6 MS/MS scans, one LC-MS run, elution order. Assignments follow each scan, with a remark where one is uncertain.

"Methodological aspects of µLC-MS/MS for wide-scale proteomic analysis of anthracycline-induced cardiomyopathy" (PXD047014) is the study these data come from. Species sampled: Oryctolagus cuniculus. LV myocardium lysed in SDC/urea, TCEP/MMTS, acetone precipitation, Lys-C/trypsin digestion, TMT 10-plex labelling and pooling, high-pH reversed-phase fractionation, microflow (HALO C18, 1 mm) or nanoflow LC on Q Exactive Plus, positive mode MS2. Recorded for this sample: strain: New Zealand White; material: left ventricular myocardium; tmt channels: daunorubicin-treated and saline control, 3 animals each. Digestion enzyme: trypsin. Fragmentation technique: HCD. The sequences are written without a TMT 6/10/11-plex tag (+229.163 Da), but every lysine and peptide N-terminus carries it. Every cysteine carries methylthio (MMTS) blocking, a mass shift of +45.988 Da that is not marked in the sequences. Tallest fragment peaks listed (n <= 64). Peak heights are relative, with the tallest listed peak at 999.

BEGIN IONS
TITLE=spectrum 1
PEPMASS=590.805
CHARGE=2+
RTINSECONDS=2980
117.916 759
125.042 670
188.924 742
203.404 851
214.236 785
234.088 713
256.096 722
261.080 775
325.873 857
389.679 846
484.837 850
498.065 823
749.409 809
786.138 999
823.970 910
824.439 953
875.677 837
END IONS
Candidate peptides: no peptide assigned

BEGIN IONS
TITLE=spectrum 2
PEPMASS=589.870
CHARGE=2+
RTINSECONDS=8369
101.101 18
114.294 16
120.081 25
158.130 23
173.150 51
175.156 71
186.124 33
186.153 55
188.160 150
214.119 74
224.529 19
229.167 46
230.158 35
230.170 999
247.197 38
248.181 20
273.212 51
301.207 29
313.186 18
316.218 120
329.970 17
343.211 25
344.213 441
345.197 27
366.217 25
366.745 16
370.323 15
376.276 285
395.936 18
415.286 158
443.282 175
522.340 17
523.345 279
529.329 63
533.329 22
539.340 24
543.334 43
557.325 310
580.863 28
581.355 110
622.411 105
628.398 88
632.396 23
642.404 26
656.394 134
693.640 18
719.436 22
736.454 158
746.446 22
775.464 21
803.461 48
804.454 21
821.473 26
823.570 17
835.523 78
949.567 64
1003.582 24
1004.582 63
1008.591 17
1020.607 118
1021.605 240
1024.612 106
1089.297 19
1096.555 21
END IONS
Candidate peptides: unassigned

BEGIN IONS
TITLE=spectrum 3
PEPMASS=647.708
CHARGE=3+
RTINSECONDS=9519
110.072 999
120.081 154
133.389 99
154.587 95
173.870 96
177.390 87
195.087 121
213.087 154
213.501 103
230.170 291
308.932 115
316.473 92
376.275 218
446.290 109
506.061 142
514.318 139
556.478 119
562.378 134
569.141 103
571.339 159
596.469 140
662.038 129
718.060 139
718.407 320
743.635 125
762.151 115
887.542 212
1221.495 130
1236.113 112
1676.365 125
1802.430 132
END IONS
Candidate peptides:
- GAGVGFHGAAPDISVK - 80%
- something unlisted - 20%
Explained peaks: 376.28 is y1 +K; 562.38 is y3 +SV; 887.54 is y6 +PDI; 514.32 is b4; 571.34 is b5 +G; 718.41 is b6 +F; 195.09 is HG internal; 213.09 is PD internal; 110.07 is imm(H); 120.08 is imm(F); 230.17 is intact tag

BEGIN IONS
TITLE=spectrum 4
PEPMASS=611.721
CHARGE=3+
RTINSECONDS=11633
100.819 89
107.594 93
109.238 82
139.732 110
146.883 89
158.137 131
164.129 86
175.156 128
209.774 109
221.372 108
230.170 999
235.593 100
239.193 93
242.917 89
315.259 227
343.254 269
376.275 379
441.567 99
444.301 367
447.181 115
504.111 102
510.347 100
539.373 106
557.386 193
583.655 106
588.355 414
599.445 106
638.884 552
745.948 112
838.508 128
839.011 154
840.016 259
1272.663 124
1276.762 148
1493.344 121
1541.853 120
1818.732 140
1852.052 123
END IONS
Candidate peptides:
- ITIPSFKPDK - 85%
- something unlisted - 15%
Explained peaks: 376.28 is y1 +K; 588.36 is y3 +PD; 1276.76 is y7; 638.88 is y7++; 745.95 is y9++ +TI; 343.25 is b1 +I; 444.30 is b2 +T; 557.39 is b3 +I; 539.37 is b3-H2O; 315.26 is a1; 230.17 is intact tag

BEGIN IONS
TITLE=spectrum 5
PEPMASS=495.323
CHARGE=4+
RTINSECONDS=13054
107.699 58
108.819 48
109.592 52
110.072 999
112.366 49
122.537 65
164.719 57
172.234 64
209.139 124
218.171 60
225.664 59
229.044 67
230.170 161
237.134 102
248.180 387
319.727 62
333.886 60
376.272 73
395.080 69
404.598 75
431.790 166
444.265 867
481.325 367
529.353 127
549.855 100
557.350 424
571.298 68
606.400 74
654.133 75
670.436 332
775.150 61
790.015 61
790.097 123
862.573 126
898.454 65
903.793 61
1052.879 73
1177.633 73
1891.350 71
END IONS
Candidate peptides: unassigned

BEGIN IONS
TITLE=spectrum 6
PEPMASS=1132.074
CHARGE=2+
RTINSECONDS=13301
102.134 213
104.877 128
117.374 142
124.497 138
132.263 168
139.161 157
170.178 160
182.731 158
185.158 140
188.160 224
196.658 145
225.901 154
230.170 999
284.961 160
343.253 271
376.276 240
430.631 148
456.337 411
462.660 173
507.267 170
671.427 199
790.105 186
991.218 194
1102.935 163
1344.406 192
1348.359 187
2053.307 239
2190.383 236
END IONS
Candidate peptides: no reliable match